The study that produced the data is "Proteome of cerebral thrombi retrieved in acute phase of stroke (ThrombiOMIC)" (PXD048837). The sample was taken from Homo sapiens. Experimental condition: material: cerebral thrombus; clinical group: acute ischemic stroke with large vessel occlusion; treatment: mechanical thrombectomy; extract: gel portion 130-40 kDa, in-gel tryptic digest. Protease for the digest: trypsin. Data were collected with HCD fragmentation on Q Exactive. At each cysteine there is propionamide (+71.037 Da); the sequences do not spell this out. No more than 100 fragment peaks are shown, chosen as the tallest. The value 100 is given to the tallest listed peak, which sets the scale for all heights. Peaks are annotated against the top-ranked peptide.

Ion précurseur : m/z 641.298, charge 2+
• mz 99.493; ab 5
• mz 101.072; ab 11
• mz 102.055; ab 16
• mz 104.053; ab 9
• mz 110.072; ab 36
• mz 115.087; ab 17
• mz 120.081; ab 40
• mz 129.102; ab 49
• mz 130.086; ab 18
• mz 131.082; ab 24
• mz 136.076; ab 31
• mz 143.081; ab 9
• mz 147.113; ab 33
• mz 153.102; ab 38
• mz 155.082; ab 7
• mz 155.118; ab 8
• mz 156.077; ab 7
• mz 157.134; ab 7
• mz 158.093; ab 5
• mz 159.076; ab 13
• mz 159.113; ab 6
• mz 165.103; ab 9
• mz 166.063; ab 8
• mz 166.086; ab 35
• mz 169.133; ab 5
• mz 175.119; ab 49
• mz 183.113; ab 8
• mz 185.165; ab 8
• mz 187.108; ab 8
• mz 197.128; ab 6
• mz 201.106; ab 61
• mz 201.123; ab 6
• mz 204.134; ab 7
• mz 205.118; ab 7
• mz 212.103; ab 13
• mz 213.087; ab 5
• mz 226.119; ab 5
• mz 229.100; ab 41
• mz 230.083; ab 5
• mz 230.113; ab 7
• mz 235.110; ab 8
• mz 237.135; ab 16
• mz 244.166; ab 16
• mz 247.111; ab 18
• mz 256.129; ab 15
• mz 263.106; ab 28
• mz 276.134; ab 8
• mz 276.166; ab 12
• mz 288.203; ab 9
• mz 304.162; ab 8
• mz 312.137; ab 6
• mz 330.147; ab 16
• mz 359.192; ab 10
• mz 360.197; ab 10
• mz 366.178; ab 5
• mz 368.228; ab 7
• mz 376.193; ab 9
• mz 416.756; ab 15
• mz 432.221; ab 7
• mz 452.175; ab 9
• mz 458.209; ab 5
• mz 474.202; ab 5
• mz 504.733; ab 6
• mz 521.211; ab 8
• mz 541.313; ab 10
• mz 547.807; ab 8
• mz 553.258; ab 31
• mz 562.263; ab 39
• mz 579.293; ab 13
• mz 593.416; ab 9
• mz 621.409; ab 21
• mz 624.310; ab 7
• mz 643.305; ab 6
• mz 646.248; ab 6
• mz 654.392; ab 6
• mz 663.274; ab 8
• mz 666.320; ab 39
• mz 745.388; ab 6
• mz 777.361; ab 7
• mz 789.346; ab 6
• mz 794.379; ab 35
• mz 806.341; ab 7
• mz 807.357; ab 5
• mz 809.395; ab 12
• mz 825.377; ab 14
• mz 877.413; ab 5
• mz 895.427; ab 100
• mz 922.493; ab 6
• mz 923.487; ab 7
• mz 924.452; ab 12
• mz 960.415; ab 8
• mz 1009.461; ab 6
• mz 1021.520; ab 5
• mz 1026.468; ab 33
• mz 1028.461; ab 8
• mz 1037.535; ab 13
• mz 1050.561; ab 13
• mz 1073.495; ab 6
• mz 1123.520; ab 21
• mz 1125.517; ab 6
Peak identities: {"175.12": "y1+", "304.16": "y2+", "432.22": "y3+", "579.29": "y4+", "666.32": "y5+", "794.38": "y6+", "895.43": "y7+", "1026.47": "y8+", "1123.52": "y9+", "562.26": "y9++", "159.08": "b2+", "256.13": "b3+", "158.09": "y1-NH3+", "877.41": "y7-H2O+", "504.73": "y8-H2O++", "553.26": "y9-H2O++", "131.08": "a2+", "312.14": "internal PMT-H2O", "330.15": "internal PMT", "458.21": "internal PMTQ", "101.07": "Q immonium", "102.06": "E immonium", "104.05": "M immonium", "120.08": "F immonium"}
Putative IDs:
#1 SAPMTQSFQER (0.99)
Modified residues: none
Calculated mass: 1280.5819 Da
Intensity explained: 37%
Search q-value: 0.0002
Species: Homo sapiens
Precursor neutral mass: 1280.581 Da
Specificity: one end was not made by the enzyme